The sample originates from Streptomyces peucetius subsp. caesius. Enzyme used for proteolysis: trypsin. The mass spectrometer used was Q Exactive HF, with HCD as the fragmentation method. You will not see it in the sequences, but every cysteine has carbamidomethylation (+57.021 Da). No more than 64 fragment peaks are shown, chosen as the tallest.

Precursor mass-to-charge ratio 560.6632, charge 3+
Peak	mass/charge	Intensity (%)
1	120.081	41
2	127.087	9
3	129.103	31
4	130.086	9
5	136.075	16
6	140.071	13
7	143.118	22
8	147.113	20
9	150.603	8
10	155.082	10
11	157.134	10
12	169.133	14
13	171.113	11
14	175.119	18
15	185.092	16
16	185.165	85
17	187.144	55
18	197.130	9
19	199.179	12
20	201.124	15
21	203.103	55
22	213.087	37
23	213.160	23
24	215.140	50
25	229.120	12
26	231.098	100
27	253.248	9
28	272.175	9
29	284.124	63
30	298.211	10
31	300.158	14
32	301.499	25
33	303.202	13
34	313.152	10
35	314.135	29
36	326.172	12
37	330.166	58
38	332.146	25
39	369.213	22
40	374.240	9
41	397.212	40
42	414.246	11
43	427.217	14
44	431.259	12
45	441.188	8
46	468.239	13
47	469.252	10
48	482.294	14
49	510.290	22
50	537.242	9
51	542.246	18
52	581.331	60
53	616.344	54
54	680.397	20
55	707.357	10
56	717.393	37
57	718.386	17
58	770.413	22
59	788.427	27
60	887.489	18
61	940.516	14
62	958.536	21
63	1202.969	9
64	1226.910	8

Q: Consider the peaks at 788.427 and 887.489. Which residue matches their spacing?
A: Subtraction gives 99.062, which matches the residue mass of valine (V) (99.068).

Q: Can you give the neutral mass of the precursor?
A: Evaluating 3 × (m/z − 1.00728) gives 1678.968 Da.

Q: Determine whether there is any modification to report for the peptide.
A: Negative.

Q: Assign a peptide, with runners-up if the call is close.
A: LVPDALLAVATGGAGAGVK
Assignment confidence: 99%

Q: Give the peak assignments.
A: y1-H2O at 129.103 | y1-NH3 at 130.086 | y1 at 147.113 | a2 at 185.165 | b2 at 213.160 | int(PDA) at 284.124 | int(ALL) at 298.211 | y8-NH3^2 at 300.158 | y3 at 303.202 | y4 at 374.240 | y5 at 431.259 | int(PDALL) at 510.290 | int(PDALLA) at 581.331 | y8 at 616.344 | y9 at 717.393 | y10-H2O at 770.413 | y10 at 788.427 | y11 at 887.489 | y12-H2O at 940.516 | y12 at 958.536

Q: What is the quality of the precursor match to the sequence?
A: Calculation gives m/z 560.6612, hence an error of +3.6 ppm.

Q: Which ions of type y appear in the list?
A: y1, y3, y4, y5, y8, y9, y10, y11 and y12.

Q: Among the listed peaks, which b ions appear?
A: b2.

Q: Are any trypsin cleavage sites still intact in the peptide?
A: Zero missed sites.